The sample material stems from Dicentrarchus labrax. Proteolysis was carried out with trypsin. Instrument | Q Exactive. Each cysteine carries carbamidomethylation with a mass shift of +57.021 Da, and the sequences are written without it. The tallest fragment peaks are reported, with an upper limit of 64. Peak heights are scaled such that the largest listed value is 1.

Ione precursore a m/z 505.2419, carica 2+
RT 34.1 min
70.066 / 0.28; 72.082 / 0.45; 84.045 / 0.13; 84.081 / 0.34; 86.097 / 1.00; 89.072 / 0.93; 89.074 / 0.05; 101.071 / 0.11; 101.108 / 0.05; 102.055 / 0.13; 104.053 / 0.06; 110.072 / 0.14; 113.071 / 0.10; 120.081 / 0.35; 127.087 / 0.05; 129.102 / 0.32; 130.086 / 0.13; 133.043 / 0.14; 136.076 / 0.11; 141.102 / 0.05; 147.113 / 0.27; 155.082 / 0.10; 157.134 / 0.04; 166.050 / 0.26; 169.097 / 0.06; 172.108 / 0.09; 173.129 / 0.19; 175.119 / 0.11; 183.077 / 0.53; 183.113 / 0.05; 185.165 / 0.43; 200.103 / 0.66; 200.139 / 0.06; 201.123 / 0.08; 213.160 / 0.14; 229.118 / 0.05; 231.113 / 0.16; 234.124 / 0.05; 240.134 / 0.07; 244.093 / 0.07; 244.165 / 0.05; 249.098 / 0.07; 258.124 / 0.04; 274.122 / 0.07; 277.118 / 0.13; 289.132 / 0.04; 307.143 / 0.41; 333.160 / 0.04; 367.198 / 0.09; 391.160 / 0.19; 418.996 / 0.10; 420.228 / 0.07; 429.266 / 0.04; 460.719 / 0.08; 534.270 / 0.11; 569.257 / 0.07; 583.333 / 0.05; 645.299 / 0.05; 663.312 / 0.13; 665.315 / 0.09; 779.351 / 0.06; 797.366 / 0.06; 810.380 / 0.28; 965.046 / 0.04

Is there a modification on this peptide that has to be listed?
None.

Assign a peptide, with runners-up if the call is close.
AQFENLCK
Match confidence: 99%

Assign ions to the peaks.
84.05: imm E-H2O, 84.08: imm K-NH3, 86.10: imm L/I, 101.07: imm Q, 101.11: imm K, 102.06: imm E, 120.08: imm F, 129.10: y1-H2O, 130.09: y1-NH3, 133.04: imm C(cam), 147.11: y1, 172.11: a2, 183.08: b2-NH3, 200.10: b2, 289.13: y2-H2O, 307.14: y2, 391.16: internal FEN, 420.23: y3, 460.72: y7-H2O^2+, 534.27: y4, 645.30: y5-H2O, 663.31: y5, 810.38: y6

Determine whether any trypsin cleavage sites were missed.
No, none.